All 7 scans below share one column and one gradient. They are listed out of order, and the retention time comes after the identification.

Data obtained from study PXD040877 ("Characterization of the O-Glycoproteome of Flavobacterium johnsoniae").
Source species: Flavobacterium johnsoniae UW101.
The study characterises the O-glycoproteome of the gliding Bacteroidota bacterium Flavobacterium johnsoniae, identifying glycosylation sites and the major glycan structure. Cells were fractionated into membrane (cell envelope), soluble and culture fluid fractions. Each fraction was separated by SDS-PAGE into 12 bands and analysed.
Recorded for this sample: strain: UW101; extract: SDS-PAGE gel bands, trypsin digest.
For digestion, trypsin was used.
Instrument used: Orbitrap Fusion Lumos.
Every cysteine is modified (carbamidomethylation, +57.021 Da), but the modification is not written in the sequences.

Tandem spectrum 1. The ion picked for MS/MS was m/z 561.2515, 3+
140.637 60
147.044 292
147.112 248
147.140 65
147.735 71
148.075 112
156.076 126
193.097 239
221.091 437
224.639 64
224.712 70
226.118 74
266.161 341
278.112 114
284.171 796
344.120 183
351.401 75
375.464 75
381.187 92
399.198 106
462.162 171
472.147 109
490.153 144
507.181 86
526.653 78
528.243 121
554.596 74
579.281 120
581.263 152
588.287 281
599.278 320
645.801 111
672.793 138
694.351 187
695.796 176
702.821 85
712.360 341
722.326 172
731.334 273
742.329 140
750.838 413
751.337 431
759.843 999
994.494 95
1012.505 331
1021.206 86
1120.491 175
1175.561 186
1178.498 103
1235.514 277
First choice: YGGNDYGDKLAEDHK
Chance of being right: 0.99
Fragment matches: y14(2+) at 759.843, y2 at 284.171, b2 at 221.091, y14-17(2+) at 751.337, y14-18(2+) at 750.838, y2-18 at 266.161, y6 at 712.360, y9 at 1012.505, y5 at 599.278, y10(2+) at 588.287, y13(2+) at 731.334, y1 at 147.112, a2 at 193.097, y6-18 at 694.351, y10 at 1175.561, int. GGND at 344.120, y13-18(2+) at 722.326, y5-18 at 581.263, b5-17 at 490.153, y4 at 528.243, y10-18(2+) at 579.281, b3 at 278.112, y11(2+) at 645.801, y3 at 399.198, y9-18 at 994.494, y3-18 at 381.187, b5 at 507.181, y12(2+) at 702.821
Recorded at 23.1 min

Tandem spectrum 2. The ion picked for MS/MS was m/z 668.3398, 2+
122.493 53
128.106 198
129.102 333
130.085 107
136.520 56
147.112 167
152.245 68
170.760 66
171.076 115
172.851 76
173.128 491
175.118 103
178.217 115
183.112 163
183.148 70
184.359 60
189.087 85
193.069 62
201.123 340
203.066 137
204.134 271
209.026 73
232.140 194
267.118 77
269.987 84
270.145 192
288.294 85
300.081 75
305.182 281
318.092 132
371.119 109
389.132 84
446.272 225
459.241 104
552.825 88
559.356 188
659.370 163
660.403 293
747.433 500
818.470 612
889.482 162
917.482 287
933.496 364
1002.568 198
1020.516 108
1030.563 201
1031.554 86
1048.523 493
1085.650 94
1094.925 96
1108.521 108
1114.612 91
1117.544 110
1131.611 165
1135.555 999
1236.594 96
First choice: VTSN[Deamidated]DASTLTIGR
Chance of being right: 0.99
Fragment matches: y11 at 1135.555, y8 at 818.470, y7 at 747.433, y10 at 1048.523, a2 at 173.128, y9 at 933.496, b2 at 201.123, y6 at 660.403, y4 at 446.272, y2 at 232.140, b3-18 at 270.145, y5 at 559.356, b2-18 at 183.112, int. SN[Deamidated] at 203.066, int. SN[Deamidated]D at 318.092, int. TS-18 at 171.076, y11-18 at 1117.544, y1 at 175.118, y12 at 1236.594, int. TS at 189.087, int. SN[Deamidated]DA at 389.132, int. SN[Deamidated]D-18 at 300.081
Recorded at 31.5 min

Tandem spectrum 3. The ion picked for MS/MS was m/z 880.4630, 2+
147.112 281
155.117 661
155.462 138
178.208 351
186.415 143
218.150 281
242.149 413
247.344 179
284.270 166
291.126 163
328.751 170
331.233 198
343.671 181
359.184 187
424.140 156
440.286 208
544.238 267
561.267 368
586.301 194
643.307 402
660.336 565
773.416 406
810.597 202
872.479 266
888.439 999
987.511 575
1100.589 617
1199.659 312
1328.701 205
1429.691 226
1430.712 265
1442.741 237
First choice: [Delta:H(2)C(2)]-KYNEVLVGQNEELAK
Chance of being right: 0.90
Fragment matches: y8 at 888.439, b1 at 155.117, y10 at 1100.589, y9 at 987.511, b5 at 660.336, b6 at 773.416, b5-17 at 643.307, b4 at 561.267, y11 at 1199.659, y2 at 218.150, y1 at 147.112, b4-17 at 544.238, b7 at 872.479, y13 at 1442.741, b12 at 1429.691, y12 at 1328.701, y3 at 331.233, b10(2+) at 586.301
Recorded at 34.8 min

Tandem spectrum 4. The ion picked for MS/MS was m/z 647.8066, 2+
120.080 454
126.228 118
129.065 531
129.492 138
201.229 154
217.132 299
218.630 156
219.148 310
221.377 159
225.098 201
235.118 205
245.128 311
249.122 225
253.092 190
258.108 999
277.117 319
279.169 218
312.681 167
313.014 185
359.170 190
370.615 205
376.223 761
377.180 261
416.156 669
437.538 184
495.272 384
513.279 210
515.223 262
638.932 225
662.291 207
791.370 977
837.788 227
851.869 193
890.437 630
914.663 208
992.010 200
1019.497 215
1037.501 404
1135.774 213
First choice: AGEFVYDHPFL
Chance of being right: 0.99
Fragment matches: b3 at 258.108, y6 at 791.370, y3 at 376.223, int. YDH at 416.156, y7 at 890.437, b2 at 129.065, imm F at 120.080, y8 at 1037.501, y4-18 at 495.272, int. EF at 277.117, int. PF at 245.128, int. PF-28 at 217.132, int. VYDH at 515.223, int. EF-28 at 249.122, y2 at 279.169, y8-18 at 1019.497, y4 at 513.279, int. HP at 235.118, int. DH-28 at 225.098, int. DH at 253.092
Recorded at 44.4 min

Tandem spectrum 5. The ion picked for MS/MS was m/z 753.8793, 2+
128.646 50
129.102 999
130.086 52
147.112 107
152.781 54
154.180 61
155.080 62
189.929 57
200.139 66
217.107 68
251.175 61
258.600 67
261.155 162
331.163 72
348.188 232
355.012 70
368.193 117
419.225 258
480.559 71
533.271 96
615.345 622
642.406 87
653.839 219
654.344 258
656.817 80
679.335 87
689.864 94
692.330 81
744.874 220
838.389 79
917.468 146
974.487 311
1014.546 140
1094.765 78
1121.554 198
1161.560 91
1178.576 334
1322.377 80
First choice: EAKGFGSSQPVASNK
Chance of being right: 0.99
Fragment matches: y1-18 at 129.102, y6 at 615.345, y12 at 1178.576, y10 at 974.487, y13(2+) iso1 at 654.344, y4 at 419.225, y3 at 348.188, parent-18(2+) at 744.874, y13(2+) at 653.839, y11 at 1121.554, y2 at 261.155, y9 at 917.468, b4-18 at 368.193, y1 at 147.112, b5 at 533.271, y12-17 at 1161.560, y3-17 at 331.163, int. AK at 200.139, y1-17 at 130.086
Recorded at 21.2 min

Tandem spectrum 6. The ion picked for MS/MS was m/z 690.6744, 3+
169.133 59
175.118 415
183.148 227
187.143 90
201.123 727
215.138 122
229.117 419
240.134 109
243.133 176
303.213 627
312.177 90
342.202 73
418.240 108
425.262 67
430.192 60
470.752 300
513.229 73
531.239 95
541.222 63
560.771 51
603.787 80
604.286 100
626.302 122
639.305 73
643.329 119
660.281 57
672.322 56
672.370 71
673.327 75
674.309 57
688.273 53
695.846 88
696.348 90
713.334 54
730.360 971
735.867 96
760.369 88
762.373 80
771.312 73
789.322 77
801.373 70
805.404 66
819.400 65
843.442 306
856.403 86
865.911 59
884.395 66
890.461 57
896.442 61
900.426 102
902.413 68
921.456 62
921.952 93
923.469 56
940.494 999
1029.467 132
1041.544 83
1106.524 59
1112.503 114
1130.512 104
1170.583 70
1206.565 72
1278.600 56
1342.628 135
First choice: DLIEEKGDETPISW[Dioxidation]LHR
Chance of being right: 0.90
Fragment matches: y7 at 940.494, y5 at 730.360, a2 at 201.123, b2 at 229.117, y1 at 175.118, y6 at 843.442, y7(2+) at 470.752, int. IE at 243.133, y11 at 1342.628, b9 at 1029.467, int. IE-28 at 215.138, y4-17 at 626.302, y4 at 643.329, b10-18 at 1112.503, b10 at 1130.512, b8 at 900.426, y12(2+) at 735.867, y15(2+) iso1 at 921.952, y2 at 312.177, y14-17(2+) at 856.403, y8 at 1041.544, b3 at 342.202, y9 at 1170.583, y3 at 425.262, y15(2+) at 921.456, int. EKGD at 430.192, y7-17 at 923.469, y5-17 at 713.334
Recorded at 38.4 min

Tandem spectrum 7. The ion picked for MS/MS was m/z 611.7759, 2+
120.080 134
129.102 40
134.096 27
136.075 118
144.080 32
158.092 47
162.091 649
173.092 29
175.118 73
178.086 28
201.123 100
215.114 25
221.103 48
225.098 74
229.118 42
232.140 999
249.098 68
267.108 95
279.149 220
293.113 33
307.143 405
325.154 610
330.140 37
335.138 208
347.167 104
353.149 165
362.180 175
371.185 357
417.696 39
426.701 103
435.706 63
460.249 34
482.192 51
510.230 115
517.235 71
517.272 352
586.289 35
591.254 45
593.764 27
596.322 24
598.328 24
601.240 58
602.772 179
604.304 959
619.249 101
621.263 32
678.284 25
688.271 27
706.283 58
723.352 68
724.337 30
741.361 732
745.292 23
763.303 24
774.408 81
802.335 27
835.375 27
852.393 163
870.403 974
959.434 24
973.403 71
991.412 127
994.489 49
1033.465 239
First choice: [Acetyl]-FYEHSGIDGR
Chance of being right: 0.90
Fragment matches: y2 at 232.140, y8 at 870.403, y6 at 604.304, y7 at 741.361, a1 at 162.091, a2 at 325.154, y7(2+) at 371.185, y5 at 517.272, y9 at 1033.465, b2-18 at 335.138, parent-18(2+) at 602.772, y7-18(2+) at 362.180, b2 at 353.149, y8-18 at 852.393, imm F at 120.080, b8 at 991.412, imm Y at 136.075, y3 at 347.167, y8-18(2+) at 426.701, b4 at 619.249, int. ID-28 at 201.123, int. EH at 267.108, int. HS at 225.098, y1 at 175.118, y9(2+) at 517.235, b8-18 at 973.403, y7-18 at 723.352, int. EH-18 at 249.098, y8(2+) at 435.706, b4-18 at 601.240, b5 at 706.283, b3 at 482.192, y1-17 at 158.092, a4 at 591.254, int. ID at 229.118, y3-17 at 330.140, y6-18 at 586.289, y4 at 460.249, int. YE at 293.113, y7-17 at 724.337, b5-18 at 688.271, y2-17 at 215.114, a5 at 678.284, b6 at 763.303, b6-18 at 745.292
Recorded at 33.4 min